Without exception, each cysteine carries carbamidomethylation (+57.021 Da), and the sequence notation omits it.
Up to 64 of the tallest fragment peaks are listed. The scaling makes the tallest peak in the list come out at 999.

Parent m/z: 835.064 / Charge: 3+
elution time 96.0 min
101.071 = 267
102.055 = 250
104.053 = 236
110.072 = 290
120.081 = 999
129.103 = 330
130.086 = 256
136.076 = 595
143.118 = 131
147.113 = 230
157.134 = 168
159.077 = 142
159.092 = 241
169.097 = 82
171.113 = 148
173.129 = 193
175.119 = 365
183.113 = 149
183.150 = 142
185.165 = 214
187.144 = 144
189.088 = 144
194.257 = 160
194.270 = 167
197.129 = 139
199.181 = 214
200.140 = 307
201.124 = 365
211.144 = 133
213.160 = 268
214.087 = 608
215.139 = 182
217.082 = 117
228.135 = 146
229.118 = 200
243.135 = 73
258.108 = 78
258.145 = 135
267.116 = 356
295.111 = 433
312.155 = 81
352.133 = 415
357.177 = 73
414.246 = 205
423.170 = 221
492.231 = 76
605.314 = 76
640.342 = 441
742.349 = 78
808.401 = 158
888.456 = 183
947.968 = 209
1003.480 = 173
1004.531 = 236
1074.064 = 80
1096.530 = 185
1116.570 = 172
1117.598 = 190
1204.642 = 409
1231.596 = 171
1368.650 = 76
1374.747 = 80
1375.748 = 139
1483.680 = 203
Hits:
* FM[Oxidation]QWGQLLDHDLDFTPEPAAR (confidence 0.99)
PTMs: oxidation on M2
Elemental formula: C113H163N29O34S
Calculated monoisotopic mass: 2502.1638 Da
Intensity explained: 41%
Source protein: Myeloperoxidase (MPO, P05164)
Stretches of unproven order: F1-M2, G5-L8, F14-T15, P16-E17, P18-A20
Peak labels: imm(Q) at 101.071; imm(E) at 102.055; imm(M) at 104.053; imm(H) at 110.072; imm(F) at 120.081; imm(W) at 159.092; y1+ at 175.119; a2+ at 267.116; b2+ at 295.111; y4+ at 414.246; b3+ at 423.170; y6+ at 640.342; y13++ at 742.349; y8+ at 888.456; y17++ at 947.968; y9+ at 1003.480; y19-NH3++ at 1096.530; y10+ at 1116.570; y11+ at 1231.596; y12+ at 1368.650; y13+ at 1483.680

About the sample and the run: Species of origin: Homo sapiens. Sample details: material: saliva; clinical group: healthy; fraction: 3. MS/MS fragmentation: HCD.